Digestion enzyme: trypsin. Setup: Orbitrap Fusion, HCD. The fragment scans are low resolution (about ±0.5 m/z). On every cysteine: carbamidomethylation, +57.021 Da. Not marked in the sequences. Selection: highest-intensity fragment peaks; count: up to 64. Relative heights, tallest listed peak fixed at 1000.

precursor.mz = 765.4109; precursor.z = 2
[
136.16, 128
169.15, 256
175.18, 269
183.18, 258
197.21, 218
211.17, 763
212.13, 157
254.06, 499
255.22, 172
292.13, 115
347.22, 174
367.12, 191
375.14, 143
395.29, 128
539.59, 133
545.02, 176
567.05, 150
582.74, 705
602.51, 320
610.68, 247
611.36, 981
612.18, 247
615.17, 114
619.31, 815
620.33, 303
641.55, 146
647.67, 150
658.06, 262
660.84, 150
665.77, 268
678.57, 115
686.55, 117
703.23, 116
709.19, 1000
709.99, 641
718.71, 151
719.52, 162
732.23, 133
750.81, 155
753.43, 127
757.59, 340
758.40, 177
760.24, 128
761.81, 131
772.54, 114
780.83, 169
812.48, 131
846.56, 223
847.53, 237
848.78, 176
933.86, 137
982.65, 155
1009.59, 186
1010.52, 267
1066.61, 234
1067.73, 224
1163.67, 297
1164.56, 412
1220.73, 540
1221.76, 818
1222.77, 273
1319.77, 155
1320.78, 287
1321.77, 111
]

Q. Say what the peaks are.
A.
175.18,y1 +R
375.14,y3 +AE
619.31,y5 +PF
846.56,y7 +QV
1009.59,y8 +Y
1066.61,y9 +G
1163.67,y10 +P
582.74,y10++
1220.73,y11 +G
1319.77,y12 +V
709.19,y13++ +P
211.17,b2 +IP
812.48,b8
183.18,a2
136.16,imm Y
620.33,y5 isotope

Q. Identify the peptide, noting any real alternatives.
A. IPVGPGYQVPFAER 99%